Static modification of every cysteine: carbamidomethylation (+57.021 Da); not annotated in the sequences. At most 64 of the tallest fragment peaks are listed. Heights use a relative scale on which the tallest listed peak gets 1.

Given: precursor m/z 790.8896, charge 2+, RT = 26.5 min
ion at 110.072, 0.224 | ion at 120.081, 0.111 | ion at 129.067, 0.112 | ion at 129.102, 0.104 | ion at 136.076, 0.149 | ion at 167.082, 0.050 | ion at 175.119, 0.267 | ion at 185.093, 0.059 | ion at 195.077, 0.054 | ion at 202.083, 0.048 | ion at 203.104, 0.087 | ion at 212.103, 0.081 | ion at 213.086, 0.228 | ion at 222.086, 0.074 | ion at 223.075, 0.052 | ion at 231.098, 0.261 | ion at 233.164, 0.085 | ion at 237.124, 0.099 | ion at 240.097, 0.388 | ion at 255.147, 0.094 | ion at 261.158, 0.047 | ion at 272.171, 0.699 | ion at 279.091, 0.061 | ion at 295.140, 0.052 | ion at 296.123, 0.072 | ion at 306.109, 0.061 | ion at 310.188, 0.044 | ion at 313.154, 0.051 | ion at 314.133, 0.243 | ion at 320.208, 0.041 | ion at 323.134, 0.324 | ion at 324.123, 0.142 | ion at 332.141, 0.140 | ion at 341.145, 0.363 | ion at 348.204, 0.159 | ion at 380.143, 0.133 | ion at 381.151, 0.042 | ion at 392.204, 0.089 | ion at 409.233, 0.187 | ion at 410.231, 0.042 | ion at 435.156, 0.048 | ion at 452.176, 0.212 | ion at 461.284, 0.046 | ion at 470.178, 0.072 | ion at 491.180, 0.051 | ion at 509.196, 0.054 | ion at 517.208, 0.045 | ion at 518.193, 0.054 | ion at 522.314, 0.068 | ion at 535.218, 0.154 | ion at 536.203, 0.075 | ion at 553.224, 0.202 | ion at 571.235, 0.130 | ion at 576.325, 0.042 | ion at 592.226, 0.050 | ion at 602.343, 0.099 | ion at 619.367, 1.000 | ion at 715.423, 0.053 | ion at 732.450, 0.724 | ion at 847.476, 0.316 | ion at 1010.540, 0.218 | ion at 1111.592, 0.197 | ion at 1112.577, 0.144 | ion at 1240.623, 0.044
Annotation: 619.367 y5, 732.450 y6, 272.171 y2, 240.097 b2, 341.145 b3, 323.134 b3-H2O, 847.476 y7, 175.119 y1, 231.098 internal TE, 213.086 internal TE-H2O, 110.072 Imm-H, 1010.540 y8, 452.176 b4-H2O, 553.224 b5-H2O, 1111.592 y9, 409.233 y3, 348.204 internal PLH, 136.076 Imm-Y, 380.143 internal TYD, 571.235 b5, 602.343 y5-NH3, 255.147 y2-NH3, 392.204 y3-NH3, 203.104 internal TE-CO, 212.103 a2, 222.086 b2-H2O, 522.314 y4, 715.423 y6-NH3, 313.154 a3, 461.284 internal LPLH, 1240.623 y10
First choice: (pyro)-QQTETYDLPLHPR
Chance of being right: 99%
Share of listed intensity explained: 74%
Protein: Retinal-specific phospholipid-transporting ATPase ABCA4 (Abca4, O35600)
Species: Mus musculus
Measured neutral mass: 1579.765 Da
Residues the ladder does not order: Q1-Q2

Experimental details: Sample origin: Mus musculus. Experimental condition: strain: C57BL/6J; material: retina; extract: global proteome (no glycan enrichment). Peptides were generated by digestion with trypsin. Which instrument and fragmentation? LTQ Orbitrap Velos and HCD.